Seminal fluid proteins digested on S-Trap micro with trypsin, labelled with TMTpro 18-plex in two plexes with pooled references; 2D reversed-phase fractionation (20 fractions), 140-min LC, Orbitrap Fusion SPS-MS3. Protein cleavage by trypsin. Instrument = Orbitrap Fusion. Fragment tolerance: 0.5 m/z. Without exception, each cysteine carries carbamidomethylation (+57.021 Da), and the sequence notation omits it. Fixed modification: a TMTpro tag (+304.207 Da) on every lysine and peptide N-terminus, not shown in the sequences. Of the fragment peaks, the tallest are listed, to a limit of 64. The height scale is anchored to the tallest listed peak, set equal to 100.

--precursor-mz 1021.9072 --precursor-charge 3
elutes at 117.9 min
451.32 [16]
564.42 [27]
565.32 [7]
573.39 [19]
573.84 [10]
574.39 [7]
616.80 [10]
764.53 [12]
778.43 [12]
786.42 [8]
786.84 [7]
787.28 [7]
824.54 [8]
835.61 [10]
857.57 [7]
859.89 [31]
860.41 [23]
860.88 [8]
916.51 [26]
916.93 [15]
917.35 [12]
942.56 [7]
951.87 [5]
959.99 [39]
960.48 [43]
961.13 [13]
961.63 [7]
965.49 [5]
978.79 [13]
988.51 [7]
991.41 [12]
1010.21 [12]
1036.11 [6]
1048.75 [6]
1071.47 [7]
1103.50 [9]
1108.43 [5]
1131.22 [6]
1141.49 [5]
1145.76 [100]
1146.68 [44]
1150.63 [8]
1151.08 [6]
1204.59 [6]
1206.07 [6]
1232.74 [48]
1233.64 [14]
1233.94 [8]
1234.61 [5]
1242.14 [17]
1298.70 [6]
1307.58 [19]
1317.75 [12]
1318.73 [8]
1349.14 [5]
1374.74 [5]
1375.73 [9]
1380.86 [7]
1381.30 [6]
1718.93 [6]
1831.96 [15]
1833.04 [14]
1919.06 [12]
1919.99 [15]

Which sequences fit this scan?
1) VTASDPLDTLGSEGALSPGGVASLLK (99%)

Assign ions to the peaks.
451.32 = y(1), 564.42 = y(2), 565.32 = y(2) M+1, 573.39 = y(9)++, 616.80 = y(10)++, 764.53 = y(4), 778.43 = b(5), 786.84 = b(13)-H2O++, 824.54 = b(14)++, 835.61 = y(5), 857.57 = b(6)-H2O, 859.89 = b(15)++, 916.51 = b(16)++, 960.48 = b(17)++, 988.51 = b(7), 1048.75 = y(8), 1103.50 = b(8), 1145.76 = y(9), 1146.68 = y(9) M+1, 1150.63 = b(22)++, 1204.59 = b(9), 1232.74 = y(10), 1233.64 = y(10) M+1, 1242.14 = b(24)-H2O++ or b(24)-NH3++, 1307.58 = b(25)++, 1317.75 = b(10), 1318.73 = b(10) M+1, 1374.74 = b(11), 1718.93 = b(15), 1831.96 = b(16), 1833.04 = b(16) M+1, 1919.06 = b(17), 1919.99 = b(17) M+1

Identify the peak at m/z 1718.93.
m/z 1718.93 = b(15); the first 15 residues (VTASDPLDTLGSEGA), charge 1+.

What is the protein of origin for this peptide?
Complement C4-B preproprotein (C4B, H9YW54), residues 980 to 1005 (other genes whose proteins hold it: 3).

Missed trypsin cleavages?
No site was missed.